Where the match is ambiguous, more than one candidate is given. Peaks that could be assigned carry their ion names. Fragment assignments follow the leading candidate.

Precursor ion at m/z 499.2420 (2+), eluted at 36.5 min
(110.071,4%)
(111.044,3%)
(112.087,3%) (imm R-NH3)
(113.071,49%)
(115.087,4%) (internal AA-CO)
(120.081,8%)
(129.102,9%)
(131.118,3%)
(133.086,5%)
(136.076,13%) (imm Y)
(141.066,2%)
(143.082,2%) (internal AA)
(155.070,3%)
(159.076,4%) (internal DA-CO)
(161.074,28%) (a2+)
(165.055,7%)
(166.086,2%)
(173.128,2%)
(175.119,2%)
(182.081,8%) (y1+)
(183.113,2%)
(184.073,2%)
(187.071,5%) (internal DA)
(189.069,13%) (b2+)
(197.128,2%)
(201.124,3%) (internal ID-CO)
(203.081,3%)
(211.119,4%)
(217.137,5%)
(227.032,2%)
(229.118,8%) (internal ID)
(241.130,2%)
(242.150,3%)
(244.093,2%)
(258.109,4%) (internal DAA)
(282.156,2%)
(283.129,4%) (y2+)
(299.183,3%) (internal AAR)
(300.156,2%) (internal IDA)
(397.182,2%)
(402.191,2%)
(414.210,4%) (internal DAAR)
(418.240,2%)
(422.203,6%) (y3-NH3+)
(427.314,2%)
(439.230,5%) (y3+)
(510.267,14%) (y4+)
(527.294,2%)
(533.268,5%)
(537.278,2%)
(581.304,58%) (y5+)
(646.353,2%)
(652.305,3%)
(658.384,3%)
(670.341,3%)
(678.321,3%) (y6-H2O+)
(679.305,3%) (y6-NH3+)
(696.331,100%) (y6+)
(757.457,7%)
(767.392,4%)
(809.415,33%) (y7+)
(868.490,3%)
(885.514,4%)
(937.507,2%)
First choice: GMIDAARTY
Reliability: 99%
Alternative assignments: nothing close
Chemical formula: C42H68N12O14S | Precursor mass error: -0.4 ppm | Intensity explained: 65% | Cleavages seen: 7 of 8 | Taxon: Homo sapiens | Residues whose order the peaks leave open: G1-M2

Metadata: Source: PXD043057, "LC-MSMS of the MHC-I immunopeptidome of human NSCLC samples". The material is from Homo sapiens. Conditions of this sample: material: lung tumor tissue; clinical group: non-small cell lung carcinoma; extract: MHC class I immunoprecipitation (W6/32), eluted peptides. The analysis was done without digesting the sample with a protease. Spectra from orbitrap.